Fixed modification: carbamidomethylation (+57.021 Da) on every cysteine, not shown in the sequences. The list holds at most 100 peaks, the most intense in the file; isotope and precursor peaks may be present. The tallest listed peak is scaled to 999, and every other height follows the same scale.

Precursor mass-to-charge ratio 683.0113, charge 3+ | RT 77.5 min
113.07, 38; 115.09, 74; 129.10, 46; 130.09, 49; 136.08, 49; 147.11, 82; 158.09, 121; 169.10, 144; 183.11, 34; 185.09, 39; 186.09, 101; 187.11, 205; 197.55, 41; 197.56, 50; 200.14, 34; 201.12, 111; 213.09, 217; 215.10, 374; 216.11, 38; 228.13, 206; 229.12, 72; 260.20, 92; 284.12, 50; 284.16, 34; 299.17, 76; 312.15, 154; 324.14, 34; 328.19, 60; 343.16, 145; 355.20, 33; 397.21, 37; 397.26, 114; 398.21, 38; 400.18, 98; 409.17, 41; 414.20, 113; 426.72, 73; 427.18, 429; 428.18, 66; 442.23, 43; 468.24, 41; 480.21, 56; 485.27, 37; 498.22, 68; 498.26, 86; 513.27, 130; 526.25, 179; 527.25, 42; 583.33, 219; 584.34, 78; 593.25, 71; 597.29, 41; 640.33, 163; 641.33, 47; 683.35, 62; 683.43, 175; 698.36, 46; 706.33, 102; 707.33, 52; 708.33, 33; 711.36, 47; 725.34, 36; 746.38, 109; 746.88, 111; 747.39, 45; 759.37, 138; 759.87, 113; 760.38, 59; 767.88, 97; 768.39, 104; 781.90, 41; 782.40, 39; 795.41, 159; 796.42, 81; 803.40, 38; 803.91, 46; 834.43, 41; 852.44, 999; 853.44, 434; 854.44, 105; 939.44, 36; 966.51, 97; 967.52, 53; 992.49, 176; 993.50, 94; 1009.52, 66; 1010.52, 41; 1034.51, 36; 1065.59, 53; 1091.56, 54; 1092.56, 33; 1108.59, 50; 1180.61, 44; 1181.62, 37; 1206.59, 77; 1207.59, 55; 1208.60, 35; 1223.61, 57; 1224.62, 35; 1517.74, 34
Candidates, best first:
- VDINAPDVDVR(+0.98)GPDWHLK - 99%
Explained intensity: 77% | Bond coverage: 15 of 17 | Protein: Neuroblast differentiation-associated protein AHNAK (AHNAK, Q09666) | Organism: Homo sapiens | Residues the ladder does not order: V1-D2, P6-D7
Peak identities: 129.10 = y1-18; 130.09 = y1-17; 147.11 = y1; 158.09 = int NA-28; 169.10 = int AP; 185.09 = int PD-28; 186.09 = int NA; 187.11 = a2; 200.14 = int IN-28; 201.12 = int DI-28; 213.09 = int PD; 215.10 = b2; 216.11 = b2 isotope; 228.13 = int IN; 229.12 = int DI; 260.20 = y2; 284.12 = int APD; 299.17 = int INA; 312.15 = int PDV; 324.14 = int WH; 328.19 = b3; 343.16 = int DIN; 397.26 = y3; 398.21 = y6^2; 414.20 = int DINA; 426.72 = y7^2; 427.18 = int PDVD; 428.18 = int PDVD isotope; 442.23 = b4; 485.27 = a5; 513.27 = b5; 526.25 = int PDVDV; 527.25 = int PDVDV isotope; 583.33 = y4; 584.34 = y4 isotope; 698.36 = y5; 725.34 = b7; 759.37 = y13-17^2; 759.87 = y13-17^2 isotope; 760.38 = y13-17^2 2nd isotope; 767.88 = y13^2; 768.39 = y13^2 isotope; 795.41 = y6; 796.42 = y6 isotope; 803.40 = y14^2; 803.91 = y14^2 isotope; 834.43 = y7-18; 852.44 = y7; 853.44 = y7 isotope; 854.44 = y7 2nd isotope; 939.44 = b9; 992.49 = y8-17; 993.50 = y8-17 isotope; 1009.52 = y8; 1010.52 = y8 isotope; 1091.56 = y9-17; 1092.56 = y9-17 isotope; 1108.59 = y9; 1206.59 = y10-17; 1207.59 = y10-17 isotope; 1208.60 = y10-17 2nd isotope; 1223.61 = y10; 1224.62 = y10 isotope; 1517.74 = y13-17

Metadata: Organism: Homo sapiens. Sample conditions: material: saliva; clinical group: healthy; fraction: 7. Digestion: trypsin. Fragmentation method: HCD.